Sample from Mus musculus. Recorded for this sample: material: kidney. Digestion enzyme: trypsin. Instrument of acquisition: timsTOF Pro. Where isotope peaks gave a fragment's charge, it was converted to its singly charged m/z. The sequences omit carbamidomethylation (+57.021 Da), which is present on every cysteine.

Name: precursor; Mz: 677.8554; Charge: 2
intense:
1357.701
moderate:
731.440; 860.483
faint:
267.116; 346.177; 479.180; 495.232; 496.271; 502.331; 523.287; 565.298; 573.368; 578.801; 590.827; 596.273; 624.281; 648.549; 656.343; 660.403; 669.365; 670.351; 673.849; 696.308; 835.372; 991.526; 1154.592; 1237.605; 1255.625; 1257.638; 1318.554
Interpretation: VTYMEASAK[hydroxyisobutyryl]IR, 90%
Chemical formula: C59H99N15O19S; Error: +0.0 ppm; Matched intensity: 35%; Precursor neutral mass: 1353.696 Da; Order taken from the database: K9-R11
Peak labels:
mz,ion
502.331,y3+
573.368,y4+
660.403,y5+
731.440,y6+
860.483,y7+
991.526,y8+
496.271,y8++
1154.592,y9+
1255.625,y10+
495.232,b4+
624.281,b5+
1237.605,y10-H2O+
346.177,b3-H2O+
835.372,b8-H2O+
596.273,a5+